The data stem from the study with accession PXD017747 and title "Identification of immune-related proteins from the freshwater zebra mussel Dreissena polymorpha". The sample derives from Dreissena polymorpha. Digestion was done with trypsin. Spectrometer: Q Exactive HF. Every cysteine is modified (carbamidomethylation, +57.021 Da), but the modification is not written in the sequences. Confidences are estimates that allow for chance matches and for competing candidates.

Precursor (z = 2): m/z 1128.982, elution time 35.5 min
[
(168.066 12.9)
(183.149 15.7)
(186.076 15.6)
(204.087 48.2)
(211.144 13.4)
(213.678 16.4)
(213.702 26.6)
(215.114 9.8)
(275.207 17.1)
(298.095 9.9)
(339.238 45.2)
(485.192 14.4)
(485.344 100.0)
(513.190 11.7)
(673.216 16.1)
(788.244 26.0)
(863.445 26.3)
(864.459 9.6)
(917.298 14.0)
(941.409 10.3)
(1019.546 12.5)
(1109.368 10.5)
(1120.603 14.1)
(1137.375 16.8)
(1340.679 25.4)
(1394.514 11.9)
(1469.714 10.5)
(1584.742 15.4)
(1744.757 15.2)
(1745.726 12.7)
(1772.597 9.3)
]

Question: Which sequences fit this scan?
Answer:
* GGTCHCDEGYTGVSCMPLKK | 99%

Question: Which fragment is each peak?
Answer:
485.344	y4+
339.238	internal PLK
863.445	y7+
788.244	b7+
1340.679	y12+
275.207	y2+
1137.375	b10+
673.216	b6+
183.149	internal PL-CO
1584.742	y14+
1744.757	y15+
485.192	a5+
1120.603	y10+
917.298	b8+
211.144	internal PL
1019.546	y9+
1394.514	b13+
513.190	b5+
1469.714	y13+
941.409	y16++
298.095	internal CH
1772.597	b16+